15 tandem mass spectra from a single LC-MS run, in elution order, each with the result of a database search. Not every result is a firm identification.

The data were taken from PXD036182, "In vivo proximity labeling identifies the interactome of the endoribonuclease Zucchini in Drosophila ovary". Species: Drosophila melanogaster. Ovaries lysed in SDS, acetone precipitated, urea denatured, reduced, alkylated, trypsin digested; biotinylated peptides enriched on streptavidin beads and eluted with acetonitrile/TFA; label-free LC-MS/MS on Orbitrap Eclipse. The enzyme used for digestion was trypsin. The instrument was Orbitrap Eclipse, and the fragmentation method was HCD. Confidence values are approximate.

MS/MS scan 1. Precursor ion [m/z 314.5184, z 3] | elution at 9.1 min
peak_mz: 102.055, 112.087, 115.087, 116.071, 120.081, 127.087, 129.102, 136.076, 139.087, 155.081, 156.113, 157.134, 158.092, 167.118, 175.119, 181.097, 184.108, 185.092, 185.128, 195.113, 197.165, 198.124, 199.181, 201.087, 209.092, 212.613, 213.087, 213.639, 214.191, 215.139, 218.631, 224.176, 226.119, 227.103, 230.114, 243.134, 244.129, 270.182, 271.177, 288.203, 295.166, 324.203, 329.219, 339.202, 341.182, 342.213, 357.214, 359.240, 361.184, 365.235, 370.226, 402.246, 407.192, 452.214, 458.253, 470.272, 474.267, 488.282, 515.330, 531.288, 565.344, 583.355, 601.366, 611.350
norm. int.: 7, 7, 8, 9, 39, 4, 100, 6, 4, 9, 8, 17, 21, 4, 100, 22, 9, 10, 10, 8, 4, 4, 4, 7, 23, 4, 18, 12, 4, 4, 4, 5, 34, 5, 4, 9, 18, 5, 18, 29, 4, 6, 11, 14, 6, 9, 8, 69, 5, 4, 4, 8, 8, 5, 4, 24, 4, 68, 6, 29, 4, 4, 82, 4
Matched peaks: 175.119 y1; 288.203 y2; 359.240 y3; 488.282 y4; 601.366 y5; 365.235 y6++; 213.087 b2; 341.182 b3; 158.092 y1-NH3; 271.177 y2-NH3; 342.213 y3-NH3; 470.272 y4-H2O; 583.355 y5-H2O; 218.631 b4-H2O++; 185.092 a2; 157.134 internal AI-CO; 185.128 internal AI; 201.087 internal EA; 215.139 internal LE-CO; 243.134 internal LE; 244.129 internal DK; 357.214 internal DKL; 102.055 Imm-E; 112.087 Imm-R-NH3
ID: PDKLEAIR, 99%
Modified residues: none | Theoretical neutral mass: 940.5342 Da | Backbone bonds with an ion: 6 of 7

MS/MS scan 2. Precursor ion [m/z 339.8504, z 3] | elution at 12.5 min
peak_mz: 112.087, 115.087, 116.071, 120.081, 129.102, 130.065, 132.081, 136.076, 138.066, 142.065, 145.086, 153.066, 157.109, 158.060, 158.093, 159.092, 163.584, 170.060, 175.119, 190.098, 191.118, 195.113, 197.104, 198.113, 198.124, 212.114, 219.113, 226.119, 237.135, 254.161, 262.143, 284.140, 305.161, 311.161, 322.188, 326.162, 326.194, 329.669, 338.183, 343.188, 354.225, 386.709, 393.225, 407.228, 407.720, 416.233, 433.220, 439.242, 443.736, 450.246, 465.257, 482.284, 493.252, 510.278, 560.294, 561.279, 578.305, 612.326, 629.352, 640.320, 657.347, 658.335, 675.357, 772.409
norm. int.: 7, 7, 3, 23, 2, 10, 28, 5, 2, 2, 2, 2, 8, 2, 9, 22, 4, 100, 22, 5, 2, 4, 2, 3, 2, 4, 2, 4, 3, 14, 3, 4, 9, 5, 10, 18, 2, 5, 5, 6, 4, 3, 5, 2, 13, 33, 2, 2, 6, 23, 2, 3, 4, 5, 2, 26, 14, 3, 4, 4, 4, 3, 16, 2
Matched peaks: 175.119 y1; 322.188 y2; 393.225 y3; 450.246 y4; 578.305 y5; 675.357 y6; 338.183 y6++; 416.233 y7++; 343.188 b2; 157.109 y1-H2O; 158.093 y1-NH3; 305.161 y2-NH3; 433.220 y4-NH3; 561.279 y5-NH3; 658.335 y6-NH3; 329.669 y6-NH3++; 407.720 y7-NH3++; 326.162 b2-NH3; 163.584 b2-NH3++; 191.118 internal AF-CO; 198.124 internal PQ-CO; 219.113 internal AF; 226.119 internal PQ; 254.161 internal RP; 439.242 internal RPQG; 112.087 Imm-R-NH3; 120.081 Imm-F; 159.092 Imm-W
ID: WRPQGAFR, 99%
Modified residues: none | Theoretical neutral mass: 1016.5304 Da | Backbone bonds with an ion: 7 of 7

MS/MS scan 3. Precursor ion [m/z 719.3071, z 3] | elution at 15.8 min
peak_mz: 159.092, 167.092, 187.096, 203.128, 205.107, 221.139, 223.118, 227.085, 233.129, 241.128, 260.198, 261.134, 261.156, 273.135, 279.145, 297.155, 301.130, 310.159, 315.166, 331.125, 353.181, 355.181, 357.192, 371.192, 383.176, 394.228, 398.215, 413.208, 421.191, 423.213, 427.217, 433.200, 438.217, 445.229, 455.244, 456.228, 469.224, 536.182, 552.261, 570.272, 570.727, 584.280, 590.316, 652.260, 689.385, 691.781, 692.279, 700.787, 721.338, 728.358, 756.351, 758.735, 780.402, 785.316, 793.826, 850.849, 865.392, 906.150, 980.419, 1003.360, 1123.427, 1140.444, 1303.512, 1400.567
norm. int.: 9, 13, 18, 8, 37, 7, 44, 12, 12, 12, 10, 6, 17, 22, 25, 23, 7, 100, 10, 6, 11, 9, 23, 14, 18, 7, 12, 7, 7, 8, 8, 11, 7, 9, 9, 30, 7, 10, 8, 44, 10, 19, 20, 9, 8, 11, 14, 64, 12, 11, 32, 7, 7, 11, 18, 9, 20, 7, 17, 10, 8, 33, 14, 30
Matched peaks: 261.156 y2; 398.215 y3; 584.280 y5; 721.338 y6; 865.392 y8; 433.200 y8++; 980.419 y9; 1140.444 y10; 570.727 y10++; 1303.512 y11; 652.260 y11++; 1400.567 y12; 700.787 y12++; 793.826 y13++; 850.849 y14++; 456.228 b2; 570.272 b3; 756.351 b4; 1123.427 y10-NH3; 691.781 y12-H2O++; 692.279 y12-NH3++; 785.316 y13-NH3++; 438.217 b2-H2O; 552.261 b3-H2O; 728.358 a4; 273.135 internal NW-CO; 301.130 internal NW; 469.224 internal K(+226.08)N; 536.182 internal PYC(+57.02)D; 159.092 Imm-W
ID: TK(+226.08)NWPYC(+57.02)DGSHGEHNK, 90%
Modified residues: biotinylation on K2 and carbamidomethylation on C7 | Theoretical neutral mass: 2154.9000 Da | Backbone bonds with an ion: 11 of 15

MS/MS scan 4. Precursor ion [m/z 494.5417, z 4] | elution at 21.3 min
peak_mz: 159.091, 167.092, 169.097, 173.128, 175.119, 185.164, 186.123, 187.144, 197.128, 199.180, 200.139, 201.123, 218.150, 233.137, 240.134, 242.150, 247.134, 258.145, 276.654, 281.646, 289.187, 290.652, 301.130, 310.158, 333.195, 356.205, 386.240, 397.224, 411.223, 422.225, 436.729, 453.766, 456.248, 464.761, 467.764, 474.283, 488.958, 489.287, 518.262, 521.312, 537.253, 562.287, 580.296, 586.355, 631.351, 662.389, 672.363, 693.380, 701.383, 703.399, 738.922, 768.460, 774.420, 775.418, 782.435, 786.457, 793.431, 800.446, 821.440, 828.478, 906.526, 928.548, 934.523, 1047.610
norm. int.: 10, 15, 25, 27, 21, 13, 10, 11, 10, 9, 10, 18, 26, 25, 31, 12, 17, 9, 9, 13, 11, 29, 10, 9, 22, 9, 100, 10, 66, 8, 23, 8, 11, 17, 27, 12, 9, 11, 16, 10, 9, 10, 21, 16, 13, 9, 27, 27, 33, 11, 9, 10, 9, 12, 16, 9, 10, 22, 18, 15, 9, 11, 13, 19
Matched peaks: 218.150 y2; 289.187 y3; 386.240 y4; 586.355 y6; 701.383 y7; 800.446 y8; 928.548 y9; 356.205 b3; 247.134 b4++; 580.296 b5; 290.652 b5++; 693.380 b6; 821.440 b7; 411.223 b7++; 934.523 b8; 467.764 b8++; 1047.610 b9; 738.922 b13++; 200.139 y2-H2O; 201.123 y2-NH3; 782.435 y8-H2O; 562.287 b5-H2O; 281.646 b5-H2O++; 786.457 b14-H2O++; 906.526 a8; 169.097 internal PA; 240.134 internal PAA; 242.150 internal IQ
ID: (+57.02)-ARAHSIQIIKVDSIPAAK, 70%

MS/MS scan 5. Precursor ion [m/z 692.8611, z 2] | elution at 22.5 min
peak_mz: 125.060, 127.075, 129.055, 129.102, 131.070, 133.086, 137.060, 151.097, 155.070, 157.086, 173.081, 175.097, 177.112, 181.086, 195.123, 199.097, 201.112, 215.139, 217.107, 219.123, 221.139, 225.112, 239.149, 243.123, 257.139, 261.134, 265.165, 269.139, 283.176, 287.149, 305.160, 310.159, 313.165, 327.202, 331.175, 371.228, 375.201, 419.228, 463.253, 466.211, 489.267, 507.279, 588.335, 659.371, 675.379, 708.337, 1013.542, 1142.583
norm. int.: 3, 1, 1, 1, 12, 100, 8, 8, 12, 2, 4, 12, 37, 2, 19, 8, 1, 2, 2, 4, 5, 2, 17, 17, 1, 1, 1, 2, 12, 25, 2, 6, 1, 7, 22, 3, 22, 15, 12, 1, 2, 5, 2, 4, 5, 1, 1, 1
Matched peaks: 489.267 y4; 588.335 y5; 659.371 y6; 1013.542 y7; 507.279 y7++; 1142.583 y8; 129.102 y1-H2O; 708.337 b4-H2O; 215.139 a2
ID: EIEK(+226.08)AVDNLK, 40%

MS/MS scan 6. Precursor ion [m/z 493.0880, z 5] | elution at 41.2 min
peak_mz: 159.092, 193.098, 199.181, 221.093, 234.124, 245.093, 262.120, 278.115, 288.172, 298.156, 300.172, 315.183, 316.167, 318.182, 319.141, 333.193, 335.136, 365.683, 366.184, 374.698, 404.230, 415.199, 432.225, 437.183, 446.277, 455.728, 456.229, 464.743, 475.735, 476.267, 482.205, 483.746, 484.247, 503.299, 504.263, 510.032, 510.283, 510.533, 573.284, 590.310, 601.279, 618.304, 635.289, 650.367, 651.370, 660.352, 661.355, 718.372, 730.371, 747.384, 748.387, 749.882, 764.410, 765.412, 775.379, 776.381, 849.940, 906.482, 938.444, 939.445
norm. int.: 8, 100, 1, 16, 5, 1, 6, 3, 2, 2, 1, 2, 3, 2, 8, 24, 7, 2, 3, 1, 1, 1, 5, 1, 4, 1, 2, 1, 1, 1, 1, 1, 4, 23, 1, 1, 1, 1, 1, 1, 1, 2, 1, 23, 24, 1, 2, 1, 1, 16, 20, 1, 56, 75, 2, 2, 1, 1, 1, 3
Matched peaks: 749.882 y12++; 849.940 y14++; 906.482 y15++; 661.355 y11-NH3++; 199.181 a2
ID: LLVVPKLTVC(+57.02)ALH(+57.02)VTQTARER, 30%

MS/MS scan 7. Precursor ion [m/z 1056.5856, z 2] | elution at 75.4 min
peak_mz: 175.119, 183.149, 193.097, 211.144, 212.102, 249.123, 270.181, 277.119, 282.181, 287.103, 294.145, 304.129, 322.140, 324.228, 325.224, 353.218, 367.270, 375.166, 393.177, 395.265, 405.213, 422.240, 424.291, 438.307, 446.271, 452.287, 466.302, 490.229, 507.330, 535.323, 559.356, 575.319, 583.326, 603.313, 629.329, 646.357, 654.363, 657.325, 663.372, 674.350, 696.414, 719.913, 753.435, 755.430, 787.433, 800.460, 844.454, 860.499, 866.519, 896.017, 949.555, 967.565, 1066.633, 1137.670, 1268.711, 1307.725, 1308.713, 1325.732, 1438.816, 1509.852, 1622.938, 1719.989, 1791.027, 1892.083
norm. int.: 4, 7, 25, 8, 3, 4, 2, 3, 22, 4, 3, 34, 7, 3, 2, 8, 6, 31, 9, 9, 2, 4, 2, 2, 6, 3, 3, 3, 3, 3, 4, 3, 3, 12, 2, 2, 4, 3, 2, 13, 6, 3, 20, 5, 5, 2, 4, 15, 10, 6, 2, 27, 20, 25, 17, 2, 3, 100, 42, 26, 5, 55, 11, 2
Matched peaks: 175.119 y1; 446.271 y4; 559.356 y5; 696.414 y6; 753.435 y7; 866.519 y8; 967.565 y9; 1066.633 y10; 1137.670 y11; 1268.711 y12; 1325.732 y13; 663.372 y13++; 1438.816 y14; 719.913 y14++; 1509.852 y15; 755.430 y15++; 1622.938 y16; 1719.989 y17; 860.499 y17++; 1791.027 y18; 896.017 y18++; 1892.083 y19; 322.140 b2; 393.177 b3; 490.229 b4; 603.313 b5; 674.350 b6; 787.433 b7; 844.454 b8; 949.555 y9-H2O; 1307.725 y13-H2O; 1308.713 y13-NH3; 654.363 y13-H2O++; 304.129 b2-H2O; 375.166 b3-H2O; 193.097 a1; 294.145 a2; 575.319 a5; 646.357 a6; 183.149 internal PL-CO; 211.144 internal PL; 282.181 internal APL; 353.218 internal APLA; 395.265 internal PLAI; 452.287 internal PLAIG; 583.326 internal PLAIGM
ID: (+57.02)-YTAPLAIGMAVTLGHLGTIR, 80%

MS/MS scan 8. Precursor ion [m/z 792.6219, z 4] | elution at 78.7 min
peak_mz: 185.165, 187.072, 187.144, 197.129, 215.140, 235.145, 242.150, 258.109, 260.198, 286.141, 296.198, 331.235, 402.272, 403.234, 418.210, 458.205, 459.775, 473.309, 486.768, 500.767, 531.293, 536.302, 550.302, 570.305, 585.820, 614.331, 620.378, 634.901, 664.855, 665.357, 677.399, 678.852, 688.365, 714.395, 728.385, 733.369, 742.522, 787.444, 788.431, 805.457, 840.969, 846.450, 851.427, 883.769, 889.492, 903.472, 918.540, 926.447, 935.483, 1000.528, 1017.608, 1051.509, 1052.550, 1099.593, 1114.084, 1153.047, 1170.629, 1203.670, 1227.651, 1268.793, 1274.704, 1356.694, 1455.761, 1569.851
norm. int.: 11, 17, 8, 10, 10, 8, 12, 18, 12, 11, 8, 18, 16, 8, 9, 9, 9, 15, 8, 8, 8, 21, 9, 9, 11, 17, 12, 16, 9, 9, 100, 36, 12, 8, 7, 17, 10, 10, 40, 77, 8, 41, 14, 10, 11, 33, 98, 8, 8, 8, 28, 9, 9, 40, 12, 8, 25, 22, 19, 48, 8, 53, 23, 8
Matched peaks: 688.365 y6; 851.427 y7; 1051.509 y9; 1153.047 y19++; 926.447 y23+++
ID: ASAC(+57.02)EMLVC(+57.02)YARELKEGFAEYAEDVVR picked at isotope +1, 60%

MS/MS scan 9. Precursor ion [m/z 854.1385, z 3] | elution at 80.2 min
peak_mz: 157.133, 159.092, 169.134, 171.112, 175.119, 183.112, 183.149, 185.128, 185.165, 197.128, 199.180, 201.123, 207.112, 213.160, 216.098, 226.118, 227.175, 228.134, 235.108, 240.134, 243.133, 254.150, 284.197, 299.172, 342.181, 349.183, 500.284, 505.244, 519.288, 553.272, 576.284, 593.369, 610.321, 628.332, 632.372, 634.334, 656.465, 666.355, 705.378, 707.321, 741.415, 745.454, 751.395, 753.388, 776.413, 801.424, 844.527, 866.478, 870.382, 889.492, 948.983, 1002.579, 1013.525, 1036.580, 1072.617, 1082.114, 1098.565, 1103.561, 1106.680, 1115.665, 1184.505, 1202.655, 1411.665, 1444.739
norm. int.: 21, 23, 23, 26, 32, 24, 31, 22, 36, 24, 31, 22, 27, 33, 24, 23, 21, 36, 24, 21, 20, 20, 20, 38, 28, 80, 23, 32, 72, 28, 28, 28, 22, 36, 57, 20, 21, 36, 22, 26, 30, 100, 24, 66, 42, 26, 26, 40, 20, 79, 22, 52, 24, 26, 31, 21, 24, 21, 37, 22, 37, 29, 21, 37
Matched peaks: 175.119 y1; 349.183 y3; 519.288 y5; 632.372 y6; 745.454 y7; 844.527 y8; 1072.617 y10; 1444.739 y13; 634.334 b6; 705.378 b7; 776.413 b8; 889.492 b9; 1002.579 b10; 1115.665 b11; 801.424 b15++; 228.134 internal AGV; 284.197 internal ILG; 299.172 internal AGVA
ID: KMFAGVAAILLNEENNVILGISSR picked at isotope +1, 99%
Modified residues: none | Theoretical neutral mass: 2558.3890 Da | Backbone bonds with an ion: 14 of 23

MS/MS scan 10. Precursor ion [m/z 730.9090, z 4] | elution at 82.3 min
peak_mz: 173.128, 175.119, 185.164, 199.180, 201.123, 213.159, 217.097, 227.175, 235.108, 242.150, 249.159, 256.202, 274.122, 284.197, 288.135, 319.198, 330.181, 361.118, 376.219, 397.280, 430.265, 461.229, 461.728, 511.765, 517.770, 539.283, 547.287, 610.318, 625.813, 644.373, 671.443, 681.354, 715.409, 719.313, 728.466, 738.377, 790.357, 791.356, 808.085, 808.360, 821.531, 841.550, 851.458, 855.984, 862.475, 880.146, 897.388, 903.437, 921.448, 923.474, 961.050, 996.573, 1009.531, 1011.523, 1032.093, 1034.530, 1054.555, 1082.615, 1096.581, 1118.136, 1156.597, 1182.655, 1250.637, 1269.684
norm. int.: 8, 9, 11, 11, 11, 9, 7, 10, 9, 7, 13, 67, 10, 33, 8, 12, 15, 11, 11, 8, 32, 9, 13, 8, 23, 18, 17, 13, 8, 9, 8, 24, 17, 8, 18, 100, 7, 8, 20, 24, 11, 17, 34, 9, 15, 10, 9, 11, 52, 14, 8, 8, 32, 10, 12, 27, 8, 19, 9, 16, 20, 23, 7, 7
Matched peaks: 430.265 y4; 671.443 y6; 728.466 y7; 841.550 y8; 961.050 y16++; 996.573 y17++; 1032.093 y18++; 1082.615 y19++; 1118.136 y20++; 1182.655 y21++; 284.197 b2; 397.280 b3; 256.202 a2; 242.150 internal AAV; 361.118 internal C(+57.02)EA
ID: (+57.02)-ILLC(+57.02)EATAAVLRQC(+57.02)FYILGLKPVSK, 60%

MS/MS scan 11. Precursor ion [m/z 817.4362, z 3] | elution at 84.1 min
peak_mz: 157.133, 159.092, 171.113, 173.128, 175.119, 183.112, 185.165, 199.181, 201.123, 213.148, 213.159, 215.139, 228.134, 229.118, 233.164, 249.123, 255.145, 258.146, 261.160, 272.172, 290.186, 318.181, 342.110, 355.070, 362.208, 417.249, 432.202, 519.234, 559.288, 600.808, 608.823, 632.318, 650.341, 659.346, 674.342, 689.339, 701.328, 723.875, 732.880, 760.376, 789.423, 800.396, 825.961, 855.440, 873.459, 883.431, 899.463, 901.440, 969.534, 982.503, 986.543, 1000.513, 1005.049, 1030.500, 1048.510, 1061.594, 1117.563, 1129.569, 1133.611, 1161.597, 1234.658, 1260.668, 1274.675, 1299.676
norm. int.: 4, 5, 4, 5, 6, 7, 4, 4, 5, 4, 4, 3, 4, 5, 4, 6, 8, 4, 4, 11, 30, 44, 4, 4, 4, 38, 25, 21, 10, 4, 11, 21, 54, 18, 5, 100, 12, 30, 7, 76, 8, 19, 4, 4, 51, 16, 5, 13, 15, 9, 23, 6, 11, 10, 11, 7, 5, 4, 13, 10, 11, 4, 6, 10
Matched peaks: 175.119 y1; 272.172 y2; 432.202 y3; 519.234 y4; 632.318 y5; 689.339 y6; 760.376 y7; 873.459 y8; 986.543 y9; 1133.611 y10; 1234.658 y11; 171.113 b1; 318.181 b2; 417.249 b3; 1117.563 b9; 559.288 b9++; 608.823 b10++; 659.346 b11++; 732.880 b12++; 789.423 b13++; 255.145 y2-NH3; 1299.676 b11-H2O; 650.341 b11-H2O++; 723.875 b12-H2O++; 290.186 a2; 173.128 internal VT-CO; 183.112 internal VT-H2O; 185.165 internal LV-CO; 201.123 internal VT; 213.159 internal LV; 233.164 internal FL-CO; 249.123 internal TF; 258.146 internal GIS; 261.160 internal FL; 362.208 internal TFL; 701.328 internal PKDSC(+57.02)L
ID: (+57.02)-IFVPKDSC(+57.02)LVTFLLAGISC(+57.02)PR, 90%
Modified residues: carbamidomethylation on the N-terminus, carbamidomethylation on C8 and carbamidomethylation on C19 | Theoretical neutral mass: 2449.2862 Da | Backbone bonds with an ion: 15 of 20

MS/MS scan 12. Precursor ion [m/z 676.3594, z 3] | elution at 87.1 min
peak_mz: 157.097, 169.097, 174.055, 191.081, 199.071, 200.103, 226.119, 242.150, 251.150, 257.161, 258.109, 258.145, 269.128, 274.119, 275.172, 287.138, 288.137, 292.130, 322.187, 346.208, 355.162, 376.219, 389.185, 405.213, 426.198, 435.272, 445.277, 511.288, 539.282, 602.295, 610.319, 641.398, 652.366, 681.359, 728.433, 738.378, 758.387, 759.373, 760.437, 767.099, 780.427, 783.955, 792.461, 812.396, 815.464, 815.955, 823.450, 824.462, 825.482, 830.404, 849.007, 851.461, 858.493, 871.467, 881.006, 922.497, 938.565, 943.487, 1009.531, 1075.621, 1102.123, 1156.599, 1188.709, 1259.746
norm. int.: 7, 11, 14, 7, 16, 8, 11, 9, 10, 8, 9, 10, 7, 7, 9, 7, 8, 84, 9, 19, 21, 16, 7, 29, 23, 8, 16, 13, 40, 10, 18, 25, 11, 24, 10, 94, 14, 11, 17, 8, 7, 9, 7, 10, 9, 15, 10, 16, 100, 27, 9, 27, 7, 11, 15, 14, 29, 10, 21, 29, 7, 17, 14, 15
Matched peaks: 376.219 y4; 539.282 y5; 610.319 y6; 681.359 y7; 738.378 y8; 851.461 y9; 922.497 y10; 1009.531 y11; 1156.599 y12; 157.097 b2; 288.137 b3; 758.387 b9; 871.467 b10; 200.103 internal GAA; 242.150 internal ALG; 292.130 internal AYG
ID: GVMGAASAIIFSALGAAYGTAK, 98%
Modified residues: none | Theoretical neutral mass: 2026.0557 Da | Backbone bonds with an ion: 12 of 21

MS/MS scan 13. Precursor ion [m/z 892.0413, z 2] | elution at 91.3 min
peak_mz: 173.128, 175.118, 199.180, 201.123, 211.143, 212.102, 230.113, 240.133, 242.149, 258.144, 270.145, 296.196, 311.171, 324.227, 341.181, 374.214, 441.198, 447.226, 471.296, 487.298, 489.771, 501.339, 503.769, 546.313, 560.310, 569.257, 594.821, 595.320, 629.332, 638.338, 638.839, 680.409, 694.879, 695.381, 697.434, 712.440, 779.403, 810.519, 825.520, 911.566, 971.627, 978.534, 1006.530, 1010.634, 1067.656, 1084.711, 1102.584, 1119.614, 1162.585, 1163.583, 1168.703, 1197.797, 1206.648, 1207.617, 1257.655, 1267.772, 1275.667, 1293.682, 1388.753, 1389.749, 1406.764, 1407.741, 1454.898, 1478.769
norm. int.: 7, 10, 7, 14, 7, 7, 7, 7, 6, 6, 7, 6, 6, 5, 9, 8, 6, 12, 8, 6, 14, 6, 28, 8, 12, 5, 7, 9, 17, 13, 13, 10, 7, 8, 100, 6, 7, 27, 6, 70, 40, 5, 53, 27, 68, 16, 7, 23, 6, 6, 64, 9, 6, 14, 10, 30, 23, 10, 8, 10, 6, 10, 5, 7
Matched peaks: 501.339 y4; 971.627 y8; 1084.711 y9; 1197.797 y10; 1454.898 y12; 230.113 b2; 212.102 b2-H2O; 311.171 b3-H2O; 441.198 b4-NH3; 569.257 b5-NH3
ID: QTVEQLLPLFLIQLK, 85%
Modified residues: none | Theoretical neutral mass: 1782.0655 Da | Backbone bonds with an ion: 6 of 14

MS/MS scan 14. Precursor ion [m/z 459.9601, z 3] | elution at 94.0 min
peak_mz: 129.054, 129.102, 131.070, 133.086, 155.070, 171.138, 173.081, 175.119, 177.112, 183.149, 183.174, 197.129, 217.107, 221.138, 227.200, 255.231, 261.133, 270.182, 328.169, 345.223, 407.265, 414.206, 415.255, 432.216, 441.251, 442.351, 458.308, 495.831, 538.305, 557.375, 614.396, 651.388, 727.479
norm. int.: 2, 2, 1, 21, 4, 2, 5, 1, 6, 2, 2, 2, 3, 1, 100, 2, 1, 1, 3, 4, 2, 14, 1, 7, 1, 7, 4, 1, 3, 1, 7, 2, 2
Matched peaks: 175.119 y1; 345.223 y3; 458.308 y4; 557.375 y5; 614.396 y6; 727.479 y7; 407.265 b4; 538.305 b5; 651.388 b6; 183.149 a2
ID: PIPVMILGVLIGR, 90%
Modified residues: none | Theoretical neutral mass: 1376.8578 Da | Backbone bonds with an ion: 8 of 12

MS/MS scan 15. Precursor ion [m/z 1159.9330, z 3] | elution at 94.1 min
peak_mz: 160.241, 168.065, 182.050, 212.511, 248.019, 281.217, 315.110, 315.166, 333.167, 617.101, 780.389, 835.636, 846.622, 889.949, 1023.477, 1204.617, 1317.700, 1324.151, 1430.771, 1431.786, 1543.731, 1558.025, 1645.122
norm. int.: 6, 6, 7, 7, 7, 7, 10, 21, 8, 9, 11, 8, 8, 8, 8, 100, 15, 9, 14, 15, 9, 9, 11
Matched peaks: 780.389 y6; 1204.617 y10; 1317.700 y11; 1430.771 y12; 315.166 b3; 1431.786 y12 isotope
ID: SVQYPPVGLLSSC(+57.02)LNVC(+57.02)TALLPLVDEEIFSR picked at isotope +1, 60%